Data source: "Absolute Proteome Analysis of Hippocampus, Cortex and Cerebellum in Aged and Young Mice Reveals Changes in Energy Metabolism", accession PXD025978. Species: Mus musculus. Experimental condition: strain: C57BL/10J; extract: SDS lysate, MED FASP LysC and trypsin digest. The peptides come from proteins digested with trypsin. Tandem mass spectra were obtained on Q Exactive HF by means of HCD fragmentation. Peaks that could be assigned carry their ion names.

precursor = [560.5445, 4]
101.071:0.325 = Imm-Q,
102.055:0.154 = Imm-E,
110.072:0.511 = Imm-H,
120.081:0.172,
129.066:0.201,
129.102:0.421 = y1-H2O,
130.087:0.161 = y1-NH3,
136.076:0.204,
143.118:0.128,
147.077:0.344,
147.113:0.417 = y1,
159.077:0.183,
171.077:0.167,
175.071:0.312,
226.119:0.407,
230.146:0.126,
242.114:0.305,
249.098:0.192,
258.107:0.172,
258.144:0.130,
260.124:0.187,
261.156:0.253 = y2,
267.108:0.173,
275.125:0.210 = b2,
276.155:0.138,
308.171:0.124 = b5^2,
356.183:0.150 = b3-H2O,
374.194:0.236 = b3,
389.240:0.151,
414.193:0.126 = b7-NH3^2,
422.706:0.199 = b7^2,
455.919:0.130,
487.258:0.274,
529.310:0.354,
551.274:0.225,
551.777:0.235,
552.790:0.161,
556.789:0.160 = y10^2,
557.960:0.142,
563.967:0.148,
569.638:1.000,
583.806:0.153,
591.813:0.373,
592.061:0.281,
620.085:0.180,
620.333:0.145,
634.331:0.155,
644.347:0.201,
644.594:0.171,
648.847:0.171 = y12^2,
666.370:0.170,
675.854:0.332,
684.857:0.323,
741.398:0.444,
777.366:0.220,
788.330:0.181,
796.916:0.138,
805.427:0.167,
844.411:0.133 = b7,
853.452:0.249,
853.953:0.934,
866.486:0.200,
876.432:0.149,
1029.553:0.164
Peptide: HHVLQNDVLAHQSTVEAVNK 0.90
Modifications: none; Formula: C96H155N31O31; Monoisotopic mass: 2238.1505 Da; Precursor mass error: -0.7 ppm; Intensity explained: 24%; Backbone bonds with an ion: 8 of 19; Order taken from the database: L4-Q5, N6-D7, L9-A10, H11-V18